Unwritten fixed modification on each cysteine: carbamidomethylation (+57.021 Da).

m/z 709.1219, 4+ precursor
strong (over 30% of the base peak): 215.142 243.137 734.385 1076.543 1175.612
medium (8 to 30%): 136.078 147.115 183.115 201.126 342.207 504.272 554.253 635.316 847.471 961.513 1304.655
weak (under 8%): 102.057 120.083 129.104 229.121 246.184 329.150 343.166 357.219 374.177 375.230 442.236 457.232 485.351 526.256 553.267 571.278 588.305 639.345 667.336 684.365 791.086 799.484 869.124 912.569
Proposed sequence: EVYACASHGLFSANATEILENAPIKK
How sure: low
Neutral mass: 2832.458 Da
Peak assignments: a1 102.057 | imm(F) 120.083 | y1-H2O 129.104 | imm(Y) 136.078 | y1 147.115 | a2 201.126 | b2 229.121 | b3-H2O 374.177 | y4 485.351 | y22(3+) 791.086 | y7 799.484 | y24(3+) 869.124 | y8 912.569
Likely co-fragmented peptide: IEVDNIVMEEVK (2+), giving b2 243.137 | y2 246.184 | b3 342.207 | y3 375.230 | b4 457.232 | y4 504.272 | b5 571.278 | y5 635.316 | b6 684.365 | y6 734.385 | y7 847.471 | y8 961.513 | y9 1076.543 | y10 1175.612 | y11 1304.655

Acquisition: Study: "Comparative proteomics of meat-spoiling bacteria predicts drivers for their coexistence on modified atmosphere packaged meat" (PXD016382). Recorded for this sample: material: bacterial cells; medium: meat simulation medium; time: exponential growth phase. Proteolytic enzyme: trypsin. Spectra were acquired by HCD fragmentation; the instrument was Q Exactive HF-X.